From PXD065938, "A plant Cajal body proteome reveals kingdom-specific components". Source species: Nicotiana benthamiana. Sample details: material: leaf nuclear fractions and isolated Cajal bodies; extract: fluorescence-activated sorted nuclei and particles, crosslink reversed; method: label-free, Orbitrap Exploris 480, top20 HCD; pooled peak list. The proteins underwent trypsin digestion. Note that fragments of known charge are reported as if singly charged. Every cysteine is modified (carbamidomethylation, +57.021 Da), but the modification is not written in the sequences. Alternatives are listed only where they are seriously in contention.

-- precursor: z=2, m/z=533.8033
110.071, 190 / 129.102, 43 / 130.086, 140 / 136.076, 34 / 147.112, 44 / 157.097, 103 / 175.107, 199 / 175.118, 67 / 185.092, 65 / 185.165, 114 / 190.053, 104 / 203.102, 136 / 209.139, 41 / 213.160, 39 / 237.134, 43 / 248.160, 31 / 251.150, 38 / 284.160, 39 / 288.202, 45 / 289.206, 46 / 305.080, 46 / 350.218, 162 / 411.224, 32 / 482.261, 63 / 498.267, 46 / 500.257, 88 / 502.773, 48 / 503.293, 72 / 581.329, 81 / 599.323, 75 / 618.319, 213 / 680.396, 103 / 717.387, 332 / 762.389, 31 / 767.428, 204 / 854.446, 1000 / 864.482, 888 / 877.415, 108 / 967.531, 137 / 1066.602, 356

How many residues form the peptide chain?
It contains 9 residues.

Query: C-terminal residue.
Arginine [R].

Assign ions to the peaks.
{"Imm-H": 110.071, "y1": 175.118, "a2": 185.165, "int. HV-CO": 209.139, "b2": 213.160, "int. HV": 237.134, "int. LH": 251.150, "b3": 350.218, "y4": 503.293, "y5": 618.319, "y6": 717.387, "y7": 854.446, "y8": 967.531, "precursor": 1066.602}

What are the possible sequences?
#1 VLHVDQLSR (99%)

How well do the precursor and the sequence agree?
Error in ppm: -1.0 (calculated m/z 533.8038).

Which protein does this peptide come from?
Serine/arginine-rich splicing factor SR45 (LOC104249751, A0A1U7Z0U7, Nicotiana sylvestris), residues 104 to 112 (not unique: other genes encoding it, 2).

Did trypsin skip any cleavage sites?
No missed sites.